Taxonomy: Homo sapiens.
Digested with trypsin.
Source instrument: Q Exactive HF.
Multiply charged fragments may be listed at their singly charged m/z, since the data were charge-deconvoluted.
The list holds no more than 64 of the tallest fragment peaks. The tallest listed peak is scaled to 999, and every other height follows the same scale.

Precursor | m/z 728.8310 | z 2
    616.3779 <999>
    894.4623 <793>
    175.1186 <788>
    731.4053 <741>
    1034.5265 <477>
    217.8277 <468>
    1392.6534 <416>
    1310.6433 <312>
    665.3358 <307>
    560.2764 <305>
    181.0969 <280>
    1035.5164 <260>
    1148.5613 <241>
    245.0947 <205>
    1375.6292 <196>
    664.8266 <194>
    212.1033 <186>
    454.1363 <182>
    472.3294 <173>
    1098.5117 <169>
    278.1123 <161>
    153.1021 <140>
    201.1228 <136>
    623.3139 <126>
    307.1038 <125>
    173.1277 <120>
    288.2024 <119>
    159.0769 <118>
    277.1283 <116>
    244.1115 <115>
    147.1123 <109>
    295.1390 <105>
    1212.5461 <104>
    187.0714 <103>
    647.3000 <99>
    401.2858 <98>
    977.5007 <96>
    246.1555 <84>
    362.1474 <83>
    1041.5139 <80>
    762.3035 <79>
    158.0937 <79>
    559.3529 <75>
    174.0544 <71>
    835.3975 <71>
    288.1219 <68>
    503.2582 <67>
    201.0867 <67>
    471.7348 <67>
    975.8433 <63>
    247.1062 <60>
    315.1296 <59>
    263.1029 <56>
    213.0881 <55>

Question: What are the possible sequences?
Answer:
1) M(ox)PNGM(ox)YDGSALIR (confidence 99%)

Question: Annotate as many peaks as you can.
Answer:
mz,ion
616.3779,y6
894.4623,y8
175.1186,y1
731.4053,y7
1034.5265,y10-CH4SO
181.0969,b2-CH4SO
1148.5613,y11-CH4SO
245.0947,b2
212.1033,internal-PN
472.3294,y4
1098.5117,y10
288.2024,y2
159.0769,internal-SA
295.1390,b3-CH4SO
1212.5461,y11
401.2858,y3
977.5007,y9-CH4SO
1041.5139,y9
158.0937,y1-NH3
559.3529,y5